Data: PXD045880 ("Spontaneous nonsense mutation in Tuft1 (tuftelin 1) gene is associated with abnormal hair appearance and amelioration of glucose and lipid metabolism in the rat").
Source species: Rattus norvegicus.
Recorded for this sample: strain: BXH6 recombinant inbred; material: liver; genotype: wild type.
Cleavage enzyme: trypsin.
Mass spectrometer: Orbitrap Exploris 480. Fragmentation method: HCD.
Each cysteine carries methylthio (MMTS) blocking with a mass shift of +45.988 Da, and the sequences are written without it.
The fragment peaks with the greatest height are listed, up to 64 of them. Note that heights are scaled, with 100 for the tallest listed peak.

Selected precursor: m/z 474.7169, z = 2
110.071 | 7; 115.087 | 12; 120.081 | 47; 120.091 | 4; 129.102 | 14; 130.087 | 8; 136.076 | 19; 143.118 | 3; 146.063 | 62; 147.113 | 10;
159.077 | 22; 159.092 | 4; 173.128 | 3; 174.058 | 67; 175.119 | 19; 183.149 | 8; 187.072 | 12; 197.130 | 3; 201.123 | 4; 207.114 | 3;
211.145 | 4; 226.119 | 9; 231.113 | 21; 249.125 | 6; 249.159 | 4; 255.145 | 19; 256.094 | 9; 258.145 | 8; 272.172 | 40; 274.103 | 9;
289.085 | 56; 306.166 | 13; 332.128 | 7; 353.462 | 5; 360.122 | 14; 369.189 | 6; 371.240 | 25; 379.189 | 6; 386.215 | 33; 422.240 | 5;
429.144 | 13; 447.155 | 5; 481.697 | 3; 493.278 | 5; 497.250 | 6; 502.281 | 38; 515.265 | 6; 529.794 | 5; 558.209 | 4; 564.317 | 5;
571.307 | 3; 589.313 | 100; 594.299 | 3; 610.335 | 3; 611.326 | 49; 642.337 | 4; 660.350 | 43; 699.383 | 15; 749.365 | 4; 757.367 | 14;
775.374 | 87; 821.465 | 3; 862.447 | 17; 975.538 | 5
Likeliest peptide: (+42.01)-MDASMVPR (99%)
Monoisotopic mass: 947.4205 Da | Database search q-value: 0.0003
Peak labels:
a1+: 146.063
internal AS: 159.077
b1+: 174.058
y1+: 175.119
internal DA: 187.072
internal VP: 197.130
y2-NH3+: 255.145
internal DAS-H2O: 256.094
y2+: 272.172
internal DAS: 274.103
b2+: 289.085
a3+: 332.128
b3+: 360.122
y3+: 371.240
y7-H2O++: 379.189
b4-H2O+: 429.144
b4+: 447.155
y4+: 502.281
y5-H2O+: 571.307
y5+: 589.313
y6-H2O+: 642.337
y6+: 660.350
y7-H2O+: 757.367
y7+: 775.374